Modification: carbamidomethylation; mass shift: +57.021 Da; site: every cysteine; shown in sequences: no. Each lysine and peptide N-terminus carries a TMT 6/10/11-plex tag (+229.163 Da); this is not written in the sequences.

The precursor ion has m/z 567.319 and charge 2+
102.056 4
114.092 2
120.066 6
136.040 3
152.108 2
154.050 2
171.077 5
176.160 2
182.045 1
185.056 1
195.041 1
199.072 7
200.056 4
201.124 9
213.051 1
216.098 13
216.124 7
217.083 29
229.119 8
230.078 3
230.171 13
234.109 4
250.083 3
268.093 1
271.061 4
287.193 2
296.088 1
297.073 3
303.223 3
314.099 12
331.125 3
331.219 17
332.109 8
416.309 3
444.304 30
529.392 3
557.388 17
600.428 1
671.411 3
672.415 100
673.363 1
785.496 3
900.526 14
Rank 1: TLLDIDNT (99%)
Explained intensity: 80% | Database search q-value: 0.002 | Peptide ends: one end was not made by the enzyme
Peak identities: y1 (120.07) | y2 (234.11) | b1 (331.22) | b2 (444.30) | b3 (557.39) | b4 (672.42) | b5 (785.50) | b6 (900.53) | y1-H2O (102.06) | y2-H2O (216.10) | y2-NH3 (217.08) | y3-H2O (331.13) | y3-NH3 (332.11) | a1 (303.22) | a2 (416.31) | a3 (529.39) | internal-LD-CO (201.12) | internal-LD (229.12) | internal-DN (230.08) | tag ion (230.17)

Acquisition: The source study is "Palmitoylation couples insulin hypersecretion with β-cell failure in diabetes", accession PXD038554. The sample originates from Mus musculus. Digestion: trypsin. The measurements were made on Q Exactive HF.